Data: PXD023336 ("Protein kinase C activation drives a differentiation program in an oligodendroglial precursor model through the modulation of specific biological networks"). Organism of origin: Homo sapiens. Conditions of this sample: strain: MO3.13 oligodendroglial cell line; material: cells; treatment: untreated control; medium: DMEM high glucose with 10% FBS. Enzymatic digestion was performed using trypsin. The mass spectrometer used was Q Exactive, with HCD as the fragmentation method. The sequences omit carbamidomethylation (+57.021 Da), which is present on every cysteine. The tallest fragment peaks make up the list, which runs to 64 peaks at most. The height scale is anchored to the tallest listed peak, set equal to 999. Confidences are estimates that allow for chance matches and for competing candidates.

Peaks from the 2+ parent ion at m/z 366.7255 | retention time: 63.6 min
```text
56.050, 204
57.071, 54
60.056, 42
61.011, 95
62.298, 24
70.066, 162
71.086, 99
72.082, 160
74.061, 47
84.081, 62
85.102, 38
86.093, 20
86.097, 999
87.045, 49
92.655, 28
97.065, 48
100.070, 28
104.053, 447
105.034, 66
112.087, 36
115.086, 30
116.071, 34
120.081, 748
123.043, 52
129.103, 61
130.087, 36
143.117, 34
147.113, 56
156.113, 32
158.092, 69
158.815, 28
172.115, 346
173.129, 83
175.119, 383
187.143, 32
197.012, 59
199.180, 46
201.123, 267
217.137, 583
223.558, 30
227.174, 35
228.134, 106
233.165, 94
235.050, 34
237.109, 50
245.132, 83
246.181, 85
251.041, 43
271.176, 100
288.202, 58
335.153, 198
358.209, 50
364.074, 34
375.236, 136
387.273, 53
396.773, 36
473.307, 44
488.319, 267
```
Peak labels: -
Ranked matches: none found